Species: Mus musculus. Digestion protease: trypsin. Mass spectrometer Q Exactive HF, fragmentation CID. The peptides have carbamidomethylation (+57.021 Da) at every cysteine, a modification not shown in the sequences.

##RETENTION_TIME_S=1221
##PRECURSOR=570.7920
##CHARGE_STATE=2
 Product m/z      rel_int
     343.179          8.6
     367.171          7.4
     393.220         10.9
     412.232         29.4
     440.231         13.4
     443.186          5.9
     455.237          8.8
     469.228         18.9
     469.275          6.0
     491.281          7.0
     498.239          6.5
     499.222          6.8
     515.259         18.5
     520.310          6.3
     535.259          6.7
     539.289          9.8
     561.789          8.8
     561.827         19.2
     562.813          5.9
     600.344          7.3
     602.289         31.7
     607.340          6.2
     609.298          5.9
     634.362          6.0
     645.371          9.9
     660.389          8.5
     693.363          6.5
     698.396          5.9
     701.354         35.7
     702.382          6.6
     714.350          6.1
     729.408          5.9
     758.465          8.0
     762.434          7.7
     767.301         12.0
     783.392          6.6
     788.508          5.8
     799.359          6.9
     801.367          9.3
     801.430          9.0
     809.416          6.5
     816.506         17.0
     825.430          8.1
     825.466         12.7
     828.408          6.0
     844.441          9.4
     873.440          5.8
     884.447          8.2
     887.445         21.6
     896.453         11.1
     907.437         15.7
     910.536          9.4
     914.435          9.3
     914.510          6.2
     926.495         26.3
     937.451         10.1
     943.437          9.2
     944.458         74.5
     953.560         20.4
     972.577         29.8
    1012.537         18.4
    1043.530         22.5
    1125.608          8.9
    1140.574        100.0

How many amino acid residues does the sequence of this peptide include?
A total of 11 residues.

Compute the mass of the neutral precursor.
With 1.00728 as the proton mass, (m/z − 1.00728) × 2 = 1139.569 Da.

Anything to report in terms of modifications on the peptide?
No modification to report.

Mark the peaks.
mz,ion
1140.574,p
944.458,y9
701.354,y7
602.289,y6
412.232,a4
1043.530,y10
887.445,y8
469.228,b9++
515.259,y5
440.231,b4
937.451,b9
539.289,b5
561.789,p-H2O++
343.179,internal VGW
498.239,y5-NH3

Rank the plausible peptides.
PVGWVSSSHGK - confident